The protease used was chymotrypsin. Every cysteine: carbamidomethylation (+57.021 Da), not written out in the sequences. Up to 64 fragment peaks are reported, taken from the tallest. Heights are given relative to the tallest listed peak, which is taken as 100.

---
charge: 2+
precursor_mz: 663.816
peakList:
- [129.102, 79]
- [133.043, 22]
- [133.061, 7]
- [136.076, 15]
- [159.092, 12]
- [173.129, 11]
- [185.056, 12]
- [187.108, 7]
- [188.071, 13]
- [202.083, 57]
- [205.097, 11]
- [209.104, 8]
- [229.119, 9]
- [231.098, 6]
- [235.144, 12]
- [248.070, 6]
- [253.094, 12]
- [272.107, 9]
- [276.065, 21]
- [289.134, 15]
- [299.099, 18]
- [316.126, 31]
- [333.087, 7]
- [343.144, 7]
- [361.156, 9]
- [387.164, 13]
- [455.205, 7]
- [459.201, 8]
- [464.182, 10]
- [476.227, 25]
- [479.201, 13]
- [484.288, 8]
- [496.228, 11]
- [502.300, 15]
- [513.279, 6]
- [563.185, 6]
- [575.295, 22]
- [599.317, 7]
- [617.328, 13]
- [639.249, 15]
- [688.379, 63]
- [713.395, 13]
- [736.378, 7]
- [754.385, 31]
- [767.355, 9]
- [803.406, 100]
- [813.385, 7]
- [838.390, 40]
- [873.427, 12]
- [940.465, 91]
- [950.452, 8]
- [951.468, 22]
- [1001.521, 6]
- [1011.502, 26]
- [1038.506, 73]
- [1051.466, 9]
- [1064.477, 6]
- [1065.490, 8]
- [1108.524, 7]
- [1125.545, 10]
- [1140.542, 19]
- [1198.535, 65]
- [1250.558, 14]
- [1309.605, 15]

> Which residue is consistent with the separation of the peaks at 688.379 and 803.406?
Between the peaks lies a gap of 115.027, matching aspartate (D), for which the residue mass is 115.027.

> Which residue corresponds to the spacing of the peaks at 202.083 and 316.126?
They sit 114.043 apart, and that matches asparagine (N) (residue mass 114.043).

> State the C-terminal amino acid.
Tryptophan, symbol W.

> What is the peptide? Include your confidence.
SNNAHDIVRDW
Posterior probability: 99%

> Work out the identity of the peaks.
159.092: immonium W; 185.056: b2-NH3; 202.083: b2; 205.097: y1; 209.104: internal-AH; 229.119: internal-DI; 253.094: internal-HD; 299.099: b3-NH3; 316.126: b3; 387.164: b4; 459.201: y3-NH3; 476.227: y3; 484.288: internal-DIVR; 575.295: y4; 639.249: b6; 688.379: y5; 803.406: y6; 940.465: y7; 1011.502: y8; 1108.524: y9-NH3; 1125.545: y9

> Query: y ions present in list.
y1, y3, y4, y5, y6, y7, y8 and y9.

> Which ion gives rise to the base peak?
m/z 803.406 represents y6, namely the last 6 residues (DIVRDW), charge 1+.

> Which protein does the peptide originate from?
Fatty Acid CoA Synthetase family (acs-11, Q20264), residues 191 to 201.

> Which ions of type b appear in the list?
b2, b3, b4 and b6.